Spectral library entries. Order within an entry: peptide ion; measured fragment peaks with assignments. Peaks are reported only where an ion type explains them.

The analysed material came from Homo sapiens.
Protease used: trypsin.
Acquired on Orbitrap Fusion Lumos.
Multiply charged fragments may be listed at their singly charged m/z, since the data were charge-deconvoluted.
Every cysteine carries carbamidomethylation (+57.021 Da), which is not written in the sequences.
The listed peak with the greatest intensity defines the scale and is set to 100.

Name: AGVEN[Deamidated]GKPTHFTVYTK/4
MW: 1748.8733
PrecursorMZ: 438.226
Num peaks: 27
110.0711 4 H immonium
120.0808 8 F immonium
129.0659 9 b2
129.1022 81 y1-H2O
130.0864 8 y1-NH3
136.0757 11 Y immonium
147.1129 14 y1
157.0971 17 internal GV
183.1127 2 internal TV-H2O
186.1236 4 internal GK
201.1230 12 internal TV
229.1182 4 internal VE
248.1600 11 y2
357.1747 2 b4
411.2233 7 y3
510.2928 4 y4
538.2837 2 y9-H2O 2+
758.4097 16 y6
895.4664 9 y7
1093.5671 63 y9
1221.6693 12 y10
1278.6830 32 y11
1375.6917 14 y12-H2O
1393.7091 85 y12
1504.7401 100 y13-H2O
1522.7518 74 y13
1678.8433 9 y15
Confidence in the match: 0.90